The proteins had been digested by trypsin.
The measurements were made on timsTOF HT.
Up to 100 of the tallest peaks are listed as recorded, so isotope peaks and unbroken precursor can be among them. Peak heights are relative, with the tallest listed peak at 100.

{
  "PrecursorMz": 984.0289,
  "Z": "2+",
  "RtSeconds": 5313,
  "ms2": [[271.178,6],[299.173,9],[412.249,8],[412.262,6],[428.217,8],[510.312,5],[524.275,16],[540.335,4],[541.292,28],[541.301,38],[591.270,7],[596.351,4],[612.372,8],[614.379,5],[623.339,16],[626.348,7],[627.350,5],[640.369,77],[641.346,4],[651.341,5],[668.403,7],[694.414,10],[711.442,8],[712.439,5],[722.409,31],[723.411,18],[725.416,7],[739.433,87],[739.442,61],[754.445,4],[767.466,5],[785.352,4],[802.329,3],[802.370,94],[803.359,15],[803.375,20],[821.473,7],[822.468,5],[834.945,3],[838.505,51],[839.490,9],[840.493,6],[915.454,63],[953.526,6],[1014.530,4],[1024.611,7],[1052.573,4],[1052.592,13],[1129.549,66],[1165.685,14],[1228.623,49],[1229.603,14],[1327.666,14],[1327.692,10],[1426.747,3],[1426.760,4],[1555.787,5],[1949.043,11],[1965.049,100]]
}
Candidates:
1. ANILEVVVN(deam)VIPNTEGER (0.99)
Calculated monoisotopic mass: 1966.0371 Da; Error: +3.1 ppm; Share of listed intensity explained: 68%; Bonds covered: 10 of 17; From protein: Tail fiber protein (A0A6M4B9N9); Stretches of unproven order: A1-I3, P12-N13, T14-R18
Fragment ions:
y7	802.370
b7	739.433
b6	640.369
y10	1129.549
y8	915.454
b8	838.505
y11	1228.623
b5	541.301
b7-NH3	722.409
y7 isotope	803.375
b7-NH3 isotope	723.411
b6-NH3	623.339
b5-NH3	524.275
b11	1165.685
b10	1052.592
y12	1327.692
b3	299.173
b4	412.249
a7	711.442
a6	612.372
y5	591.270
b8-NH3	821.473
a10	1024.611
b9	953.526
a3	271.178
y14	1555.787
a7 isotope	712.439
y9	1014.530
y7-NH3	785.352
y13	1426.760
y15++	834.945